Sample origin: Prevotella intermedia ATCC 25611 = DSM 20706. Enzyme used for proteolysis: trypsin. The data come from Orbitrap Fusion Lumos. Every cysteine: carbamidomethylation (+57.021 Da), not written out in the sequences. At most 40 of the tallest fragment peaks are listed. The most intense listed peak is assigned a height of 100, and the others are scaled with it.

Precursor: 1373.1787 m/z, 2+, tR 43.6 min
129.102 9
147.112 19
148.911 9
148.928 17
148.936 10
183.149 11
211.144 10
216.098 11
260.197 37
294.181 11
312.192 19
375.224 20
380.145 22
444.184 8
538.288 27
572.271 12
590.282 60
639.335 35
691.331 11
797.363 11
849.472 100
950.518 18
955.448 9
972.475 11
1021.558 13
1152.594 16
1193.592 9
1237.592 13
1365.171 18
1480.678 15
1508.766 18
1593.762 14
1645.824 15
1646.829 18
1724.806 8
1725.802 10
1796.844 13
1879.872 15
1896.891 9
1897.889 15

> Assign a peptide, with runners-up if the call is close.
TNNNSTLNLQHGGEIMATPLTYDIK [99%]

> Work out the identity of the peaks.
849.472 y7 | 590.282 int PLTYD | 260.197 y2 | 639.335 y5 | 538.288 y4 | 380.145 int TYD | 375.224 y3 | 147.112 y1 | 312.192 int TPL | 1646.829 y15 M+1 | 1508.766 y14 | 950.518 y8 | 1152.594 y10 | 1879.872 b18-NH3 | 1645.824 y15 | 1480.678 b14 | 1897.889 b18 M+1 | 1593.762 b15 | 1237.592 b11 | 1021.558 y9 | 294.181 int TPL-H2O | 183.149 int PL-CO | 216.098 b2 | 972.475 b9 | 211.144 int PL | 1725.802 b16 M+1 | 1896.891 b18 | 955.448 b9-NH3 | 129.102 y1-H2O | 444.184 b4 | 1724.806 b16

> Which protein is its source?
2,6-beta-D-fructofuranosidase (CTM53_03705, A0AAJ3RS84), residues 579 to 603 (not unique: other genes encoding it, 10).

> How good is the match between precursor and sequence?
The deviation from the calculated m/z of 1373.1792 is -0.4 ppm.

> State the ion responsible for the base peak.
Peak at m/z 849.472, assigned y7: the last 7 residues (PLTYDIK), charge 1+.